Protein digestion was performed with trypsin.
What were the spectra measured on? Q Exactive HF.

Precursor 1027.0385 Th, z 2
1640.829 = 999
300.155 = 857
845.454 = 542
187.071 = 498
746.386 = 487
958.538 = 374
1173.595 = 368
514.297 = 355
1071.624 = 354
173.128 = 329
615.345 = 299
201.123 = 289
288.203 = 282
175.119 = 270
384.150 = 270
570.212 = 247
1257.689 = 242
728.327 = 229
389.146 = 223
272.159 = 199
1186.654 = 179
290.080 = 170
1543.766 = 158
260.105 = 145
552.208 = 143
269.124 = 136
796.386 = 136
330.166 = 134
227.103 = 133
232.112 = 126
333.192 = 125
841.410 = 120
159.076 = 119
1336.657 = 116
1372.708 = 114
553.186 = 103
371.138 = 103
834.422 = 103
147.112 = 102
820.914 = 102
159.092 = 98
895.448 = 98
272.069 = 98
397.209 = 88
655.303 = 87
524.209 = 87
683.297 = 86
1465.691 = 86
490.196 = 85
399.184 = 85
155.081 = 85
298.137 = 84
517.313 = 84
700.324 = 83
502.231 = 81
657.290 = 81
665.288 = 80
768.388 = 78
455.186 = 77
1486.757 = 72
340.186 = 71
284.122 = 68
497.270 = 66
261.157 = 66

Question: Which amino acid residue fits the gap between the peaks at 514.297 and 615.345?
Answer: The two peaks differ by 101.048; this matches threonine (T), residue mass 101.048.

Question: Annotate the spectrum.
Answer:
  175.12 y1 +R
  288.20 y2 +L
  514.30 y4 +PE
  615.35 y5 +T
  746.39 y6 +M
  845.45 y7 +V
  958.54 y8 +L
  1071.62 y9 +L
  1186.65 y10 +D
  1257.69 y11 +A
  1372.71 y12 +D
  1486.76 y13 +N
  1543.77 y14 +G
  1640.83 y15 +P
  820.91 y15++
  187.07 b2 +GE
  300.16 b3 +I
  796.39 b8
  497.27 y4-NH3
  159.08 a2
  272.16 a3
  768.39 a8
  155.08 int PG
  227.10 int PE
  269.12 int PGN
  340.19 int PEL
  384.15 int PGND
  455.19 int PGNDA
  570.21 int PGNDAD

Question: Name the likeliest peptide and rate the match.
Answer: GEILPGNDADLLVMTPELR, very strong
Probably mixed in: SLEC[Carbamidomethyl]VEYPELGMEAIWK (2+, m/z 1027.48): y1 147.11, b2 201.12, b3 330.17, y2 333.19, b4 490.20, y4 517.31, y7 834.42, y10 1173.60, y11 1336.66